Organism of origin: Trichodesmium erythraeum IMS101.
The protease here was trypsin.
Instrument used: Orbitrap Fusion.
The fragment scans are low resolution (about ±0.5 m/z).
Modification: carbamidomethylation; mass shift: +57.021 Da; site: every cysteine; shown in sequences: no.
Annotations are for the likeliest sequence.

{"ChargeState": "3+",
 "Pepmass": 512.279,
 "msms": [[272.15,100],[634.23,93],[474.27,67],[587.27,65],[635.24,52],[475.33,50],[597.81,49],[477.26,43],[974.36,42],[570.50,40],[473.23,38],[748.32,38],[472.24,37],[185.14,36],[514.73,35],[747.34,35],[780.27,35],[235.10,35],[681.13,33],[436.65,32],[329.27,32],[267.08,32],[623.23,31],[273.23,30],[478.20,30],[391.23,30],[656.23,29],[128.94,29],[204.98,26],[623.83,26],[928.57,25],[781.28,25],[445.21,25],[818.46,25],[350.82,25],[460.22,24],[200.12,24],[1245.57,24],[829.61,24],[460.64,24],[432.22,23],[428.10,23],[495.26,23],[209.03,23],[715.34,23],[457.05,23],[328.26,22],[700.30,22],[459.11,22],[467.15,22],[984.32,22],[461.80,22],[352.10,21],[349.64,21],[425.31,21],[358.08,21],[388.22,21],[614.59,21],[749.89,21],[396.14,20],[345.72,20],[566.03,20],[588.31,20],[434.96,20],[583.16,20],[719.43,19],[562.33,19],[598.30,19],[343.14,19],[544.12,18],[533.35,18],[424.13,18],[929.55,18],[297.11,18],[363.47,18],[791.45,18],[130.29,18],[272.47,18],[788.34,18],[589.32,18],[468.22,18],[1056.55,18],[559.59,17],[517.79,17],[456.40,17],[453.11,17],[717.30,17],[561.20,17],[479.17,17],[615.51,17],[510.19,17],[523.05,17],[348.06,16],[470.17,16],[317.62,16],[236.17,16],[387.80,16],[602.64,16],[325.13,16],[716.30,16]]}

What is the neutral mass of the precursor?
By the relation M = (m/z − 1.00728) × 3, M is 1533.815 Da.

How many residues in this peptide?
Its length is 13 residues.

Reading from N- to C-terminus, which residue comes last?
Arginine (R)

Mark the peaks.
m/z 272.15: y2 +PR
m/z 472.24: y4 +AE
m/z 587.27: y5 +D
m/z 715.34: y6 +K
m/z 1056.55: y9 +EVL
m/z 597.81: y10++ +H
m/z 681.13: b12++
m/z 185.14: a2
m/z 588.31: y5 13C

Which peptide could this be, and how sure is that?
{"LVEHEVLKDAEPR": "90%"}

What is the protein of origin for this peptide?
NAD(P)H-quinone oxidoreductase chain 4 1 (ndhD1, Q118H6), residues 449 to 461.

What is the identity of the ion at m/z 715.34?
That peak, m/z 715.34, is y6: the last 6 residues (KDAEPR), charge 1+.

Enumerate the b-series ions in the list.
b12.

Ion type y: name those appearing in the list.
y2, y4, y5, y6, y9 and y10.